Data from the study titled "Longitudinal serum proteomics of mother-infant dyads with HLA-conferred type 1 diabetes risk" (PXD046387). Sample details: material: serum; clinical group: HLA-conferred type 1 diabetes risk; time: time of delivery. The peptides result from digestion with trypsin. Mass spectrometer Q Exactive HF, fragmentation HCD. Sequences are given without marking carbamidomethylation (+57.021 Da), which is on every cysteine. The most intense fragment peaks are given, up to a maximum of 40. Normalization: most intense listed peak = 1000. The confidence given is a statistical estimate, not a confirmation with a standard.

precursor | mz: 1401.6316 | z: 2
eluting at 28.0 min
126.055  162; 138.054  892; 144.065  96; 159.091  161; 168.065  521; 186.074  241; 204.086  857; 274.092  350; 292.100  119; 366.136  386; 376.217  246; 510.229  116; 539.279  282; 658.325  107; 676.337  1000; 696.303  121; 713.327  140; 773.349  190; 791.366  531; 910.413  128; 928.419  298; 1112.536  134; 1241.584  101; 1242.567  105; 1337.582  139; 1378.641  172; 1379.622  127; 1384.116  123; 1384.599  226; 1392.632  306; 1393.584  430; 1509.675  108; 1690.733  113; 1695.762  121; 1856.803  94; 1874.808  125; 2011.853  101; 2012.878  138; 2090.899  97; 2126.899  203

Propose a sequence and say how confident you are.
WQQGNVFSCSVMHEALHN[Deamidated]HYTQK (prob. 98%)

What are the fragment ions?
159.091 Imm-W; 376.217 y3+; 539.279 y4+; 658.325 y5-H2O+; 676.337 y5+; 696.303 b6-NH3+; 713.327 b6+; 773.349 y6-H2O+; 791.366 y6+; 910.413 y7-H2O+; 928.419 y7+; 1112.536 y9+; 1241.584 y10+; 1378.641 y11+; 1392.632 parent-H2O++; 1509.675 y12+; 1695.762 y14+; 1856.803 b16-H2O+; 1874.808 b16+; 2011.853 b17+; 2126.899 b18+